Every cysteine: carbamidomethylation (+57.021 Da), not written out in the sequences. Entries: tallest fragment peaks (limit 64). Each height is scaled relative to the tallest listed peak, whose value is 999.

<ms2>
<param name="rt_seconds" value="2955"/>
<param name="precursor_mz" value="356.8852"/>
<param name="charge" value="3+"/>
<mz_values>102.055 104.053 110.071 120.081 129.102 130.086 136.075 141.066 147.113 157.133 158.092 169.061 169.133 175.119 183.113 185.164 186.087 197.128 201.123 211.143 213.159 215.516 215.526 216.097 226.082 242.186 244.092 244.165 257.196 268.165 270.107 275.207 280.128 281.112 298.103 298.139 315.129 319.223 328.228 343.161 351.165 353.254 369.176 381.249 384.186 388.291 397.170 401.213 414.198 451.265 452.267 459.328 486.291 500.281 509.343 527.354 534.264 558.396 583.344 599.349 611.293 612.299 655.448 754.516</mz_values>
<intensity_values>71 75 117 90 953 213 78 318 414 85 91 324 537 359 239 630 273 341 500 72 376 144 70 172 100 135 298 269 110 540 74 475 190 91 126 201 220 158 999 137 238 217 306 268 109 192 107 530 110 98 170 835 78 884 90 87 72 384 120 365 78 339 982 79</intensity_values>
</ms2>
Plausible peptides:
1) ANEVPVAIKK, 99%
Modifications: none | Formula: C48H85N13O14 | Calculated monoisotopic mass: 1067.6339 Da | Error: -0.1 ppm | Measured neutral mass: 1067.634 Da | Stretches of unproven order: A1-N2
Peak annotations:
mz,ion
147.113,y1
275.207,y2
388.291,y3
459.328,y4
558.396,y5
655.448,y6
328.228,y6++
754.516,y7
186.087,b2
315.129,b3
414.198,b4
129.102,y1-H2O
130.086,y1-NH3
257.196,y2-H2O
169.061,b2-NH3
298.103,b3-NH3
397.170,b4-NH3
158.092,a2
268.165,internal PVA
343.161,internal NEV
381.249,internal PVAI
509.343,internal PVAIK
102.055,E immonium

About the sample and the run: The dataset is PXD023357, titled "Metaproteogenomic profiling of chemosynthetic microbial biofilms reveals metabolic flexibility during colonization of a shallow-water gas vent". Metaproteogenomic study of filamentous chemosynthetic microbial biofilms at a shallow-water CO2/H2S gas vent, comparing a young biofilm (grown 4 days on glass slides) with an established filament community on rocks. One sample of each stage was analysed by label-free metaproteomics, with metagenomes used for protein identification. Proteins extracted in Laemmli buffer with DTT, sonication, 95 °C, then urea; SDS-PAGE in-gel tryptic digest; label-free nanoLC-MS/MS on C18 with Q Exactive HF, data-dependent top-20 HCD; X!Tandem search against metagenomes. Sample details: organism: microbial mat metagenome (Epsilon- and Gammaproteobacteria); material: filamentous microbial biofilm; setting: shallow-water marine gas vent, about 3 m depth; extract: total protein, Laemmli buffer and urea, in-gel trypsin digest; method: label-free nanoLC-MS/MS, C18, Q Exactive HF, data-dependent acquisition. The proteins underwent trypsin digestion.